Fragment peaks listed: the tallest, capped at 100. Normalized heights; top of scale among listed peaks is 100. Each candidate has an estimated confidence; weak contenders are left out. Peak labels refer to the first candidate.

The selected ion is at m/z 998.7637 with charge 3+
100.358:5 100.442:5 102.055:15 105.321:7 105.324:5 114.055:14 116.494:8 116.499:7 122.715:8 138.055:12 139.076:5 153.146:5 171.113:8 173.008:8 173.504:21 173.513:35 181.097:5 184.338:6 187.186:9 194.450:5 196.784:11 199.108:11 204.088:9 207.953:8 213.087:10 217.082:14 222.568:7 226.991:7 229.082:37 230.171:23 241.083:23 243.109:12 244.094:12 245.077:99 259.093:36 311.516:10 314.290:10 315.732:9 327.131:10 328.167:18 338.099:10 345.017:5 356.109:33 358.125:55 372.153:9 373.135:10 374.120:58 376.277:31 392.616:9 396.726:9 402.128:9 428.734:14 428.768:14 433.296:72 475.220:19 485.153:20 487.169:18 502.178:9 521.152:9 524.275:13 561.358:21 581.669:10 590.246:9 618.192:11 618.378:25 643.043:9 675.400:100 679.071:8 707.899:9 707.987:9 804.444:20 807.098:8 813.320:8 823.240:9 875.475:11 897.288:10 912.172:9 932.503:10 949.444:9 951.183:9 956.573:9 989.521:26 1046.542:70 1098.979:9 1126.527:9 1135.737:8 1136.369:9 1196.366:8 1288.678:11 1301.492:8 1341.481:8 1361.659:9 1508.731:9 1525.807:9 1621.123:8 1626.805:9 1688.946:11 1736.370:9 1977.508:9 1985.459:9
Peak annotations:
y1 +K[+229.1629] 376.28
y2 +G 433.30
y3 +Q 561.36
y4 +G 618.38
y5 +G 675.40
y6 +E 804.44
y7 +A 875.48
y8 +G 932.50
y9 +G 989.52
y10 +G 1046.54
y12 +EI 1288.68
b1 +[+42.0106]-A 114.06
b2 +D 229.08
b3 +E 358.13
b4 +E 487.17
internal-GGQ 243.11
internal-EGG 244.09
internal-DEE-18 356.11
internal-EGGQ 372.15
internal-EEN 373.14
internal-DEE 374.12
internal-PTFE 475.22
internal-EEEN 502.18
imm. E 102.06
whole tag 230.17
Proposed peptide: [+42.0106]-ADEEEDPTFEEENEEIGGGAEGGQGK[+229.1629] (firm)
Modifications: acetylation on the N-terminus and a TMT 6/10/11-plex tag on K26; Formula: C120[13C]4H185N30[15N]O55; Intensity explained: 46%; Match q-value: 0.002; From protein: Transcription initiation factor TFIID subunit 13 (TAF13, Q15543); Residues whose order the peaks leave open: E5-E14, E15-I16

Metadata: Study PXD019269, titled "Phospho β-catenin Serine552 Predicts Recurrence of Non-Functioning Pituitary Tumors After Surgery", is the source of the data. The sample analysed here came from Homo sapiens. Sample conditions: material: pituitary tumour tissue; clinical group: non-functioning pituitary tumour; extract: TiO2 phosphopeptide enrichment; tmt channels: non-invasive/non-recurrent (126), invasive (127, 129), recurrent (130); fraction: bRPLC fraction 6. The digest was prepared with trypsin. Instrument used: LTQ Orbitrap. Fragmentation used: HCD.